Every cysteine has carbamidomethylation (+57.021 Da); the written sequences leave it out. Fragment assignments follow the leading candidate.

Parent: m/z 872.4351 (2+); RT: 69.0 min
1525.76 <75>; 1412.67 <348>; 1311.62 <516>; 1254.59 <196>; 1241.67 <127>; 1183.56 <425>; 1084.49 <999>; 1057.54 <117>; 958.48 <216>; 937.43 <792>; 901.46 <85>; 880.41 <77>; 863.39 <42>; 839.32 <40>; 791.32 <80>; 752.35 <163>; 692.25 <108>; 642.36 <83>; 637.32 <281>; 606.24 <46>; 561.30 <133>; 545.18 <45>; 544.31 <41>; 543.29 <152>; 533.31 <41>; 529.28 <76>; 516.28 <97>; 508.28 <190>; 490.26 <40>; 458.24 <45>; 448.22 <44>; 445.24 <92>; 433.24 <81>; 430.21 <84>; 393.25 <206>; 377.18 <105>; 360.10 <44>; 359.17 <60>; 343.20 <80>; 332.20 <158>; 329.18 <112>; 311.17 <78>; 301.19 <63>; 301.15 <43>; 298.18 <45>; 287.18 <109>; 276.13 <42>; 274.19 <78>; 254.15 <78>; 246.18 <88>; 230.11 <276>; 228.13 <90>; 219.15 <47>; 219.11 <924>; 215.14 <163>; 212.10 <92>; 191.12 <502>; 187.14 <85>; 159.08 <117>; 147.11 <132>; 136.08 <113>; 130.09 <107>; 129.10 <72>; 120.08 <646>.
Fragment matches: y(1) +K (147.11), y(2) +V (246.18), y(3) +F (393.25), y(4) +D (508.28), y(5) +E (637.32), y(6) +D (752.35), y(7) +Q (880.41), y(8) +G (937.43), y(9) +F (1084.49), y(10) +V (1183.56), y(11) +A (1254.59), y(12) +G (1311.62), y(13) +T (1412.67), y(14) +L (1525.76), b(2) +FA (219.11), b(3) +L (332.20), b(4) +T (433.24), b(5) +G (490.26), b(6) +A (561.30), y(1)-H2O (129.10), y(1)-NH3 (130.09), b(6)-H2O (543.29), b(7)-H2O (642.36), a(2) (191.12), a(6) (533.31), internal TG (159.08), internal LT-CO (187.14), internal TGA-H2O (212.10), internal LT (215.14), internal GAV (228.13), internal TGA (230.11), internal TGAV (329.18), internal ALTG (343.20), internal DED (360.10), immonium F (120.08)
Putative IDs:
  FALTGAVFGQDEDFVK | 0.99
Mods: none
Formula: C81H118N18O25
Theoretical neutral mass: 1742.8516 Da
Backbone bonds with an ion: 14 of 15
Observed mass: 1742.856 Da

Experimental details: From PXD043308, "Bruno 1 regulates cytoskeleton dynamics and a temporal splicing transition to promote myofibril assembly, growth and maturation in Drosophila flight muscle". The material is from Drosophila melanogaster. The digestion used trypsin. Precursors were fragmented using HCD; instrument: Q Exactive HF.